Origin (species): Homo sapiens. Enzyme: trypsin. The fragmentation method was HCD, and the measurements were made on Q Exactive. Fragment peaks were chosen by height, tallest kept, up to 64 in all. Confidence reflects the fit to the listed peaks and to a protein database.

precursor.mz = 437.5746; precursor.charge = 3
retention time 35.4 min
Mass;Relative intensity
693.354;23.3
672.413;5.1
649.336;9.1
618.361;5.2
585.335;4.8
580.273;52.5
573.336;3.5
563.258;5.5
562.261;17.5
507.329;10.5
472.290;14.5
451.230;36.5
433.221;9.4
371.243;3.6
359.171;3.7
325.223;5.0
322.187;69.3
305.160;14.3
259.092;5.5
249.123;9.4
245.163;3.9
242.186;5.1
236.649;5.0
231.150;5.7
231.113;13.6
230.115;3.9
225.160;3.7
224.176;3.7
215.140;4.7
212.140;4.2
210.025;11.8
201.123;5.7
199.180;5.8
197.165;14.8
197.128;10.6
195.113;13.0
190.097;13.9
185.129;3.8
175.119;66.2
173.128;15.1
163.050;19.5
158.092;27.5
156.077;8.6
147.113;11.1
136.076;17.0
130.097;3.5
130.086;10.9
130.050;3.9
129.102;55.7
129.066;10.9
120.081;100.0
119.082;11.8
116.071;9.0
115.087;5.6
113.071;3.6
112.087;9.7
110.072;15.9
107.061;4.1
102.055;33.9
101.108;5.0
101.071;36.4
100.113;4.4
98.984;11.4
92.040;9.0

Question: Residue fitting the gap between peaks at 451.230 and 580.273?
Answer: The spacing of 129.043 matches glutamate (E), whose residue mass is 129.043.

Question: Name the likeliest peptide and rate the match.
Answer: KIFTQLEEFR - 99%

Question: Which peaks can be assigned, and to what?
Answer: y1 = 175.119, y2 = 322.187, y3 = 451.230, y4 = 580.273, y5 = 693.354, b2 = 242.186, b5 = 618.361, y1-NH3 = 158.092, y2-NH3 = 305.160, y3-H2O = 433.221, y4-H2O = 562.261, b2-H2O = 224.176, b2-NH3 = 225.160, b3-H2O = 371.243, b4-H2O = 472.290, b4-H2O++ = 236.649, a1 = 101.108, internal TQ = 230.115, internal FT-H2O = 231.113, internal FT = 249.123, internal EE = 259.092, imm Q = 101.071, imm E = 102.055, imm R-NH3 = 112.087, imm F = 120.081

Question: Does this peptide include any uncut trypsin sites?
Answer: n = 1; after K1.

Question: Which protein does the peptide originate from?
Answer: RNA helicase aquarius (AQR, O60306), residues 1003 to 1012.

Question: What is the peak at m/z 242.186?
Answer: m/z 242.186 = b2; the first 2 residues (KI), charge 1+.